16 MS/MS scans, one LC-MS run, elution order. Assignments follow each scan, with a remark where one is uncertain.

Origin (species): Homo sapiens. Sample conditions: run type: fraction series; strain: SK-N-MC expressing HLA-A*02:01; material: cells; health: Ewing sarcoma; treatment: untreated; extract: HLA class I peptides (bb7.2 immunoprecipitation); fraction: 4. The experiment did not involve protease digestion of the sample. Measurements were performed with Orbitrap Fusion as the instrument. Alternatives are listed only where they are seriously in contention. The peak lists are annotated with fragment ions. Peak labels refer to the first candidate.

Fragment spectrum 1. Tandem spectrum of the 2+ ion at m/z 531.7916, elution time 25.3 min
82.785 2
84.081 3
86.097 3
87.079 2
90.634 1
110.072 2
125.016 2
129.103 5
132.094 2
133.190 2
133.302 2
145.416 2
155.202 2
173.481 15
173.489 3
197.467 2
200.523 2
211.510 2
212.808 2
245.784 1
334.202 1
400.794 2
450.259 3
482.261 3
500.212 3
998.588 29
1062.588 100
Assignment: not identified

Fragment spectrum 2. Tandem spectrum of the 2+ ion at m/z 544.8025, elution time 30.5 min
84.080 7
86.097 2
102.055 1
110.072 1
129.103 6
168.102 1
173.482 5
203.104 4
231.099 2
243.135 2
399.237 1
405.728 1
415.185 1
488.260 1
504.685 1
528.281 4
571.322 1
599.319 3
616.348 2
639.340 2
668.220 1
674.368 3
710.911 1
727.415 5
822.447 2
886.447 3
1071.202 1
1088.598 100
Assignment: no confident match

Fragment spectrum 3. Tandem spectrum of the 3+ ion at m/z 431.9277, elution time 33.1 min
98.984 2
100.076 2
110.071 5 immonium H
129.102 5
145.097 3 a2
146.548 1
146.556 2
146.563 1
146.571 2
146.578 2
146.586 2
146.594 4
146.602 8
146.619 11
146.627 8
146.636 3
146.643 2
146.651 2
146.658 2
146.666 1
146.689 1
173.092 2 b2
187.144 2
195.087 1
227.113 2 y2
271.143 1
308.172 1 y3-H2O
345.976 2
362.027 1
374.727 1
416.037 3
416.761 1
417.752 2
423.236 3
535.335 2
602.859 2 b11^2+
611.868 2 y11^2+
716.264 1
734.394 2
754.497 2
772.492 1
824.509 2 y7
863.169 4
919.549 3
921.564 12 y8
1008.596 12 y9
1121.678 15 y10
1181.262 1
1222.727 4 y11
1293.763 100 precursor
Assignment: ATLSPTKRLVHA (prob. 98%)

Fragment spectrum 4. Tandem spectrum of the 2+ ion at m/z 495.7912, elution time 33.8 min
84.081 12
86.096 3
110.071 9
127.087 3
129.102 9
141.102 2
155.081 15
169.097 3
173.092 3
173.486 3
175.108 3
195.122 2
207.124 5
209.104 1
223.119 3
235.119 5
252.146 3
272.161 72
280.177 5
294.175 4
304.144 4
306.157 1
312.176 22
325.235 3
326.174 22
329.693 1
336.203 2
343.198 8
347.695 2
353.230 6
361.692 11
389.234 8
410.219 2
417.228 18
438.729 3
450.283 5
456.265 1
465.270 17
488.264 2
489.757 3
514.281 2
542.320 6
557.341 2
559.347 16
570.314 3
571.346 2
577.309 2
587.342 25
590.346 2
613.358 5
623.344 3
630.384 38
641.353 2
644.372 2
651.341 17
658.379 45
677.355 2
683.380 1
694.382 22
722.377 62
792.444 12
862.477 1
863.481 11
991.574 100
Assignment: no reliable match

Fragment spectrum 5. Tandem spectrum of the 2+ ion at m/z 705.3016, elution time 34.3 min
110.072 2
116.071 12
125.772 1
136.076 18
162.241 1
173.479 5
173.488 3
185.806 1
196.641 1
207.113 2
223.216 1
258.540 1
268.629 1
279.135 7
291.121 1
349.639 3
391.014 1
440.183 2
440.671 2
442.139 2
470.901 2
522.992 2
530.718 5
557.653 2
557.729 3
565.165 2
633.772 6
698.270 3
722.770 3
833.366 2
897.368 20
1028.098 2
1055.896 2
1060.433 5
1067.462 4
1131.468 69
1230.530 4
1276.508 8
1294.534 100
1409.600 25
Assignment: no confident match

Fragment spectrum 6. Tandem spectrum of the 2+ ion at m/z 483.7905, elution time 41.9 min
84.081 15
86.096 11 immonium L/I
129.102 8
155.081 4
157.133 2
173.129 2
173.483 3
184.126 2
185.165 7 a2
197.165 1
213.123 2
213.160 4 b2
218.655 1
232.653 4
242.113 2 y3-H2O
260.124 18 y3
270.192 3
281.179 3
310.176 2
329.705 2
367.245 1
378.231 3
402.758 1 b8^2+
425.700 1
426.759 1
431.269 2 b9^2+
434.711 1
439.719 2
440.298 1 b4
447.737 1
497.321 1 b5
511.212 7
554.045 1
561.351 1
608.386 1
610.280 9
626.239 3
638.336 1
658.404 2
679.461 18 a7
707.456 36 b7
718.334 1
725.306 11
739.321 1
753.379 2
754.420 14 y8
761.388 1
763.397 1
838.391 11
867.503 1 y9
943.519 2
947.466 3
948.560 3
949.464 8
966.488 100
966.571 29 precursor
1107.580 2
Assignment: VIARGPLPGS (prob. 99%)

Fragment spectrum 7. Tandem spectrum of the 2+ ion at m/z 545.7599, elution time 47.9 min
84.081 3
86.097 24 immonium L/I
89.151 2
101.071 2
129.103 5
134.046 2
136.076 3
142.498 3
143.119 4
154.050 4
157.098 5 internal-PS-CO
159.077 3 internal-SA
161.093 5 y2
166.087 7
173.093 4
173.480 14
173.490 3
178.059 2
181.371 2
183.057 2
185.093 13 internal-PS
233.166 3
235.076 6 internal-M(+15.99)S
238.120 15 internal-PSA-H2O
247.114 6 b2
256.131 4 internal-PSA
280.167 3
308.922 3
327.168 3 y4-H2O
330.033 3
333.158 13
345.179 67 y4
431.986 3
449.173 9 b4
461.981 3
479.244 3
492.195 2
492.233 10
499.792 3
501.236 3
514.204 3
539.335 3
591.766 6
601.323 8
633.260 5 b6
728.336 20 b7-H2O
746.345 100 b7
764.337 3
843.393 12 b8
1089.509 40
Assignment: VM(+15.99)SDPSIPSAA (prob. 98%)

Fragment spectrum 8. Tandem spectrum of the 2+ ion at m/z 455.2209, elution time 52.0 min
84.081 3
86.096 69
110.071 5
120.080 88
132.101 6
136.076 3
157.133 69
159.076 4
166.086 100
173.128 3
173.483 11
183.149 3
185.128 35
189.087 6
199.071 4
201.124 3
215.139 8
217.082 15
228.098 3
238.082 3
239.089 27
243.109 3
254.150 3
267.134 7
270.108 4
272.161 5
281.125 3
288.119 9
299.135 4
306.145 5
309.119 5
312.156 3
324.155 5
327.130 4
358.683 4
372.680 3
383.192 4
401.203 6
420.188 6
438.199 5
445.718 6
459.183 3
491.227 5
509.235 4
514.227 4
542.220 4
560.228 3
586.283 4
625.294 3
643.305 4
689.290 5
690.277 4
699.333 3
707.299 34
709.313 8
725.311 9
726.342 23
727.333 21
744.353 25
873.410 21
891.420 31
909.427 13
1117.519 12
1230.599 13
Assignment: no peptide assigned

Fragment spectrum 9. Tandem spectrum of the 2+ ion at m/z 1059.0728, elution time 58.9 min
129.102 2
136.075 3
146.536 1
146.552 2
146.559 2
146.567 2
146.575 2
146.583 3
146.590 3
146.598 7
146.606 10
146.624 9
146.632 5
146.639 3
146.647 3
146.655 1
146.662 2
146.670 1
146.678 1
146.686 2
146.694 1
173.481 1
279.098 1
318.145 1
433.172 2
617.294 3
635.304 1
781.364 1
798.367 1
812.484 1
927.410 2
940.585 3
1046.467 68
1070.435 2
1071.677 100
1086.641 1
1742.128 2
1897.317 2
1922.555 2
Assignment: unidentified

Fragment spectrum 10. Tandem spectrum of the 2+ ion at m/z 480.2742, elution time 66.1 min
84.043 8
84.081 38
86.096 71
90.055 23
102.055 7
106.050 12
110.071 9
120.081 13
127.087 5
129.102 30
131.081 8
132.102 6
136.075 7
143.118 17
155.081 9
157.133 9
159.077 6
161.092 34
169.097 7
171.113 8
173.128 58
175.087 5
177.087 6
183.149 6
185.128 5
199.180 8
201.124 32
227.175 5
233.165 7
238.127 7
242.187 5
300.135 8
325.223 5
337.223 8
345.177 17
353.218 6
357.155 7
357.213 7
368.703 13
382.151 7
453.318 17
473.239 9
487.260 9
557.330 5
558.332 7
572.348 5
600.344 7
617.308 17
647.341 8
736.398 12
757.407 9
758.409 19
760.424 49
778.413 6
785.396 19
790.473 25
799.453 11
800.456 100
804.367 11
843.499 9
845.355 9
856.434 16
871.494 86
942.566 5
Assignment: no reliable match

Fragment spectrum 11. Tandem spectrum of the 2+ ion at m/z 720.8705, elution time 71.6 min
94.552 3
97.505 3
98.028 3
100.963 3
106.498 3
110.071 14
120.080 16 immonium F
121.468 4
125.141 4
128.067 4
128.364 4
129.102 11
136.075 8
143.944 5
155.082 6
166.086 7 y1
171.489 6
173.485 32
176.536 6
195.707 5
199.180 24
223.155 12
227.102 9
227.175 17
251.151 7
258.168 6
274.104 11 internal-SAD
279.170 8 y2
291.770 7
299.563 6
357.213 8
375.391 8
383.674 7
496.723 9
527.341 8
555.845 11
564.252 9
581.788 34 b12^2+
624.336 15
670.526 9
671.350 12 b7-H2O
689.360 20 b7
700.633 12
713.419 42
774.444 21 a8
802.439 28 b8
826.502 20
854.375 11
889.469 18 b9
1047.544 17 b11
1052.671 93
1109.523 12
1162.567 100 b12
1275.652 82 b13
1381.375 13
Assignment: RLSASSSISSADLF (prob. 90%)

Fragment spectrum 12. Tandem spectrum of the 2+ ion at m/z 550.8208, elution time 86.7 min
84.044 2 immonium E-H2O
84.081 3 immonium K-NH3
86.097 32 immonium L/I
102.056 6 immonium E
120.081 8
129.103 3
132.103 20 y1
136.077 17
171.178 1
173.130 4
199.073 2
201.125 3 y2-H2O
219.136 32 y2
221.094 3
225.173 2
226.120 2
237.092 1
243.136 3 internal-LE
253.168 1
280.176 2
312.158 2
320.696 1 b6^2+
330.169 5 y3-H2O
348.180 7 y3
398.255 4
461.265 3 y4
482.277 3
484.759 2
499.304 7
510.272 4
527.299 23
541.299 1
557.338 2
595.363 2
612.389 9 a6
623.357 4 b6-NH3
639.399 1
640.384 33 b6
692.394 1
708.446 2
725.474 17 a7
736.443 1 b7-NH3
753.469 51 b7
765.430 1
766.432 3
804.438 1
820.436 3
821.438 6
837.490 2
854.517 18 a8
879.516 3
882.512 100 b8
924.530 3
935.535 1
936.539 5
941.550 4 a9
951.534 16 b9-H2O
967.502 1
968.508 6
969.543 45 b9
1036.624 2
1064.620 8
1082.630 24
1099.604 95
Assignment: LKVNQGLESL (prob. 90%)

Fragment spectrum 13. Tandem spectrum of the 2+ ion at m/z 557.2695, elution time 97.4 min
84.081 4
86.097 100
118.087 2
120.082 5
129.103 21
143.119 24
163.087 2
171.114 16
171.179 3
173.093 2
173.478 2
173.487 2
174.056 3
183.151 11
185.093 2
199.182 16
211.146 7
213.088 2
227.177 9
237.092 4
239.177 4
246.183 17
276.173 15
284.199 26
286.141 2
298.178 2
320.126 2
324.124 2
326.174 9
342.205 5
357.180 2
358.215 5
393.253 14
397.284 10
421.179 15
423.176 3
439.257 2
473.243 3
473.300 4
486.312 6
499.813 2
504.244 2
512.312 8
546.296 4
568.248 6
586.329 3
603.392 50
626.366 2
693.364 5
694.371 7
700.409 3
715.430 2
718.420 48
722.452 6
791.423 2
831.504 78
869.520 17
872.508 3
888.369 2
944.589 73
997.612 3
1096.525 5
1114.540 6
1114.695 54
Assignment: unassigned

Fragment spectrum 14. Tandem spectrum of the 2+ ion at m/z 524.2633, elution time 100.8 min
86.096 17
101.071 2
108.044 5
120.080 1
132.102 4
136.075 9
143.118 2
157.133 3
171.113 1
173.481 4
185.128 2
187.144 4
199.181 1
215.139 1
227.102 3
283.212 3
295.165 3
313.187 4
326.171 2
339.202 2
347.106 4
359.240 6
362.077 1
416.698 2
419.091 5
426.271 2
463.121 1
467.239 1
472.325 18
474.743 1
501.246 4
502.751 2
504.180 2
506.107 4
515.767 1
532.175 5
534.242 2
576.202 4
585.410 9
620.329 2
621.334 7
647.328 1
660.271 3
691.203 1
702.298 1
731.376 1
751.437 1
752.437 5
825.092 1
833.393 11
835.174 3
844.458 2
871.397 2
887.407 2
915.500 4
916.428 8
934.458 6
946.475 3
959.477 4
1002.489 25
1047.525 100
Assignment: no peptide assigned

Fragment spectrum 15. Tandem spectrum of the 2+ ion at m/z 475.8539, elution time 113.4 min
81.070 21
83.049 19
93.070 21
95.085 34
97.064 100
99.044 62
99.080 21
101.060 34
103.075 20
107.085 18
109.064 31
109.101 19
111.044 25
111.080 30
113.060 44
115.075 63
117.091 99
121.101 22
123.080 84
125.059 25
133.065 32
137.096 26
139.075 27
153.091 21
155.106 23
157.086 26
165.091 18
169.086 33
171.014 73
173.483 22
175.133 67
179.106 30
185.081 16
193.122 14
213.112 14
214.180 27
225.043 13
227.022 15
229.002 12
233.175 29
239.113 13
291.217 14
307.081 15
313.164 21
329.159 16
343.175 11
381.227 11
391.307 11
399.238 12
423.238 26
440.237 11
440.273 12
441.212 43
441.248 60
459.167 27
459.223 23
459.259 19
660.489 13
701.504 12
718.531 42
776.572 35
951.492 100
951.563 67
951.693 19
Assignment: unknown

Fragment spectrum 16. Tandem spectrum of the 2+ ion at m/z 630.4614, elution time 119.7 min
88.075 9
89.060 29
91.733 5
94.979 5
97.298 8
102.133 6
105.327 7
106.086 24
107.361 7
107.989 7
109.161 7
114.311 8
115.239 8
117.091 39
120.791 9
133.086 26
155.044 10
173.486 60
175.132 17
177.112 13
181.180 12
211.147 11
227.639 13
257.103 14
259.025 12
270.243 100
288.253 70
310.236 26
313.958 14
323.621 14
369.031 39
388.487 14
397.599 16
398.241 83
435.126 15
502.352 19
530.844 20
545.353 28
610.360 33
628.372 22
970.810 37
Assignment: unknown